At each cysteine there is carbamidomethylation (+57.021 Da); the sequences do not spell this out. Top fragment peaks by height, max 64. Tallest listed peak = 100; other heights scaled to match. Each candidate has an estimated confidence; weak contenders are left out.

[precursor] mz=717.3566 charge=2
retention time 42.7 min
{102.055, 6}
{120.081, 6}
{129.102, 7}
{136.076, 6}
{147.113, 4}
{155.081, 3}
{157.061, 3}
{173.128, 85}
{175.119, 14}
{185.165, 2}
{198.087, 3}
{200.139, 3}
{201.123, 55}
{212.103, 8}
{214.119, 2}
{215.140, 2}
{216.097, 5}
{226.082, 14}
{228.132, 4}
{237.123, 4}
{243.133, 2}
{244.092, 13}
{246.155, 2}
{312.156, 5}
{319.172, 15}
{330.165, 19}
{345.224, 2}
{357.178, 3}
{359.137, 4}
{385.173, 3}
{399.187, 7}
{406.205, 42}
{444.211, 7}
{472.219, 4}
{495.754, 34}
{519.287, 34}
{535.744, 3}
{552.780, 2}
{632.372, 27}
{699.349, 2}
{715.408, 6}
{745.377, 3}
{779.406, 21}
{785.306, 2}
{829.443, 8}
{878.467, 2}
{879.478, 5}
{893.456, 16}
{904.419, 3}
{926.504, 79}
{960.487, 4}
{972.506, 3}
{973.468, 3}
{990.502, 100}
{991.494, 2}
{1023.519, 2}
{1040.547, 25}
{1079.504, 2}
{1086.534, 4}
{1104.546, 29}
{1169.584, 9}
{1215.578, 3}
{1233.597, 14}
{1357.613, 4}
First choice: SLENPNM[Oxidation]LLSGSR
Conf.: 0.99
Formula: C58H100N18O22S | Precursor mass error: +0.4 ppm | Intensity explained: 87% | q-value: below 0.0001 | Precursor neutral mass: 1432.699 Da
Identified fragments: {"102.06": "E immonium", "173.13": "a2", "175.12": "y1", "201.12": "b2", "212.10": "internal NP", "215.14": "internal LE-CO", "216.10": "internal EN-CO", "226.08": "internal EN-H2O", "243.13": "internal LE", "244.09": "internal EN", "312.16": "b3-H2O", "319.17": "y3", "330.17": "b3", "357.18": "internal LEN", "359.14": "internal PNM[Oxidation]", "406.21": "y4", "444.21": "b4", "472.22": "internal PNM[Oxidation]L", "495.75": "y9++", "519.29": "y5", "552.78": "y10++", "632.37": "y6", "715.41": "y7-CH4SO", "779.41": "y7", "785.31": "b7-NH3", "893.46": "y8", "926.50": "y9-CH4SO", "973.47": "y9-NH3", "990.50": "y9", "1040.55": "y10-CH4SO", "1086.53": "y10-H2O", "1104.55": "y10", "1169.58": "y11-CH4SO", "1215.58": "y11-H2O", "1233.60": "y11"}

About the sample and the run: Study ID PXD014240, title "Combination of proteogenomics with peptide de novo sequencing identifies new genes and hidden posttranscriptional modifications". The analysed material came from Sordaria macrospora. Sample conditions: strain: R19027 (wild type); genotype: wild type; genome: PRJNA391581; material: mycelium; time: 7 days; medium: BMM liquid medium; method: trypsin digestion, pH 8. Cleavage enzyme: trypsin.